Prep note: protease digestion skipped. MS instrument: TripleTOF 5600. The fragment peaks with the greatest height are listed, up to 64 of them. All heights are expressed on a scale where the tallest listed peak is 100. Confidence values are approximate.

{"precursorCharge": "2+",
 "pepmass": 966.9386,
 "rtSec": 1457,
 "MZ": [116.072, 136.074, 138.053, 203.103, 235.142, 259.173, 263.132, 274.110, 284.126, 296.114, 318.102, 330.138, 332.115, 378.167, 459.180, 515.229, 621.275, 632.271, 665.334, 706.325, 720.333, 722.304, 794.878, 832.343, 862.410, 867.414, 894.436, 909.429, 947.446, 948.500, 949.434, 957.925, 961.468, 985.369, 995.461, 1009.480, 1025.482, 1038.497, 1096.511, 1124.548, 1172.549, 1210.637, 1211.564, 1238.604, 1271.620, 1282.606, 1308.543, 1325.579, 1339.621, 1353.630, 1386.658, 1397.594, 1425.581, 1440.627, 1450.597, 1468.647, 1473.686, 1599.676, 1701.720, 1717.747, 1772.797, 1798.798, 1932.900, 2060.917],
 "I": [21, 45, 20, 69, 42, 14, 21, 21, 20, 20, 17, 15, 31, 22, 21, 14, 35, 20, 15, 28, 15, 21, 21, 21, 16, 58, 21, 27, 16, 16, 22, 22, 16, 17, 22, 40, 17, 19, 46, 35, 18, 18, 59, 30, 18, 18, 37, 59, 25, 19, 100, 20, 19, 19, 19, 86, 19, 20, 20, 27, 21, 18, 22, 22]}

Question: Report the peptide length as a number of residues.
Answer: The peptide has 17 residues.

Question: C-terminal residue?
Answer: Residue: proline (P).

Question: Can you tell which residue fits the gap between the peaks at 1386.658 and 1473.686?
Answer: The residue mass of serine (S) is 87.032, which matches the gap of 87.028.

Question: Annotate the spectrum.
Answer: 1386.658 = b11, 203.103 = y2, 1211.564 = y11, 136.074 = immonium Y, 235.142 = a2, 1124.548 = b9, 1339.621 = y12, 378.167 = b3, 957.925 = parent-H2O^2, 722.304 = b6, 116.072 = y1, 1473.686 = b12, 1271.620 = b10, 947.446 = y9-H2O

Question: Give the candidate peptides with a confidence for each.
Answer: YVDDTQFVRFDSDAASP
ID confidence: confident
Not ruled out: none close